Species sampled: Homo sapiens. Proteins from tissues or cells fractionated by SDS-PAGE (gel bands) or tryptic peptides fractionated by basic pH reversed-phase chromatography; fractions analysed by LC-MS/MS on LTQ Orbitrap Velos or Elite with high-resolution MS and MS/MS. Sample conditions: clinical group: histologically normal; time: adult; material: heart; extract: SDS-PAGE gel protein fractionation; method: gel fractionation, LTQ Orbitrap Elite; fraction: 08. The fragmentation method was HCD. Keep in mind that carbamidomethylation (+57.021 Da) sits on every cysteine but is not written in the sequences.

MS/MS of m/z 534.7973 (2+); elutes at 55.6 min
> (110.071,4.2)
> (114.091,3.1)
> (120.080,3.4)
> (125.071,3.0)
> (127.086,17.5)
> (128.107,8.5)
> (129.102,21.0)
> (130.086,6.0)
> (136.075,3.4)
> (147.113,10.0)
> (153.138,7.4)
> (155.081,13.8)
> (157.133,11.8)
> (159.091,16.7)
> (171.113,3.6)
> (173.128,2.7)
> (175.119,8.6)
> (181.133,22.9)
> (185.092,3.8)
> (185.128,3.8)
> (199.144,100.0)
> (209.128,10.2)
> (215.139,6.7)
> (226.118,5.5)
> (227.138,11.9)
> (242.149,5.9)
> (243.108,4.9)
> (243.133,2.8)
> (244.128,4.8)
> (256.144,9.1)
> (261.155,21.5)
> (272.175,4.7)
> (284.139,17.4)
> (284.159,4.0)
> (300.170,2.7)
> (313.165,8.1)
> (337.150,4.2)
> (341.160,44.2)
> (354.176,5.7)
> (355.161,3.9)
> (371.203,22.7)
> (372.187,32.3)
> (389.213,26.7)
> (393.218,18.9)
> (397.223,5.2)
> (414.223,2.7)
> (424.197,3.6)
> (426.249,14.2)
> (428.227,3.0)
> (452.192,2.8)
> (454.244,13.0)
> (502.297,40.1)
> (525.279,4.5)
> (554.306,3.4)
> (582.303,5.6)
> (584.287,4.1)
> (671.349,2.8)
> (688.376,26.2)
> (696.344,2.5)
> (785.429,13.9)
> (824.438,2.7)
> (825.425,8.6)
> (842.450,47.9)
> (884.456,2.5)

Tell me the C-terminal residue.
Lysine, written K.

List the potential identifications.
(+42.01)-AIGPWIQNK
Certainty: 99%

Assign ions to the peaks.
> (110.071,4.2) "n/a"
> (114.091,3.1) "n/a"
> (120.080,3.4) "n/a"
> (125.071,3.0) "n/a"
> (127.086,17.5) "int GP-CO"
> (128.107,8.5) "n/a"
> (129.102,21.0) "y1-H2O"
> (130.086,6.0) "y1-NH3"
> (136.075,3.4) "n/a"
> (147.113,10.0) "y1"
> (153.138,7.4) "n/a"
> (155.081,13.8) "int GP"
> (157.133,11.8) "n/a"
> (159.091,16.7) "imm W"
> (171.113,3.6) "int IG"
> (173.128,2.7) "n/a"
> (175.119,8.6) "n/a"
> (181.133,22.9) "n/a"
> (185.092,3.8) "n/a"
> (185.128,3.8) "n/a"
> (199.144,100.0) "a2"
> (209.128,10.2) "b2-H2O"
> (215.139,6.7) "n/a"
> (226.118,5.5) "n/a"
> (227.138,11.9) "b2"
> (242.149,5.9) "int IQ"
> (243.108,4.9) "int QN"
> (243.133,2.8) "n/a"
> (244.128,4.8) "y2-NH3"
> (256.144,9.1) "int PW-CO"
> (261.155,21.5) "y2"
> (272.175,4.7) "int WI-CO"
> (284.139,17.4) "int PW"
> (284.159,4.0) "b3"
> (300.170,2.7) "int WI"
> (313.165,8.1) "n/a"
> (337.150,4.2) "n/a"
> (341.160,44.2) "int GPW"
> (354.176,5.7) "n/a"
> (355.161,3.9) "n/a"
> (371.203,22.7) "y3-H2O"
> (372.187,32.3) "y3-NH3"
> (389.213,26.7) "y3"
> (393.218,18.9) "y6²⁺"
> (397.223,5.2) "int PWI"
> (414.223,2.7) "n/a"
> (424.197,3.6) "n/a"
> (426.249,14.2) "n/a"
> (428.227,3.0) "int WIQ"
> (452.192,2.8) "n/a"
> (454.244,13.0) "int IGPW"
> (502.297,40.1) "y4"
> (525.279,4.5) "int PWIQ"
> (554.306,3.4) "n/a"
> (582.303,5.6) "n/a"
> (584.287,4.1) "n/a"
> (671.349,2.8) "y5-NH3"
> (688.376,26.2) "y5"
> (696.344,2.5) "n/a"
> (785.429,13.9) "y6"
> (824.438,2.7) "n/a"
> (825.425,8.6) "y7-NH3"
> (842.450,47.9) "y7"
> (884.456,2.5) "n/a"

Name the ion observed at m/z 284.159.
For m/z 284.159, the assignment is b3: the first 3 residues (AIG), charge 1+.